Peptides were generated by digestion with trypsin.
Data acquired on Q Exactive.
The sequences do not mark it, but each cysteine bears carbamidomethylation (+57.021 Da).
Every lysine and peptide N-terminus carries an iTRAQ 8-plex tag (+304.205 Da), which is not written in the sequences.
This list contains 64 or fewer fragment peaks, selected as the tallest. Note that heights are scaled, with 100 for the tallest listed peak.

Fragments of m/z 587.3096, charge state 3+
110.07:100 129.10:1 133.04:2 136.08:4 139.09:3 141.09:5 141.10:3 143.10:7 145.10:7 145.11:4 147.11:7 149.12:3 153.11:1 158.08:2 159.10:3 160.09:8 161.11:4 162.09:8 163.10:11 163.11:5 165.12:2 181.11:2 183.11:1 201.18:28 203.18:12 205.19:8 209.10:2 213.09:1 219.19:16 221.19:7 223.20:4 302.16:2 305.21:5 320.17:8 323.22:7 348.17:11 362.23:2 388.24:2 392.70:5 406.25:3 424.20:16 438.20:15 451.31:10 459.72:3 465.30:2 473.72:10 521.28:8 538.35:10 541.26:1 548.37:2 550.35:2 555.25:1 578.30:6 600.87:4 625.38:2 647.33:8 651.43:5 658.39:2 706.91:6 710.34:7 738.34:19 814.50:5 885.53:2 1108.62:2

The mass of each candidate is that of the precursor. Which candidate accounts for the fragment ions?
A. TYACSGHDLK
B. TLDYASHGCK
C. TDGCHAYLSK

The answer is C. b and y ion matches: 3 for A, 2 for B and 12 for C.

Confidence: 99%
Explained peaks: 110.07 imm H, 133.04 imm C(cam), 136.08 imm Y, 181.11 int. HA-28, 209.10 int. HA, 305.21 tag ion, 406.25 b1, 438.20 b5(2+), 451.31 y1, 473.72 b6(2+), 521.28 b2, 538.35 y2, 555.25 b7(2+), 578.30 b3, 651.43 y3, 710.34 a4, 738.34 b4, 814.50 y4, 885.53 y5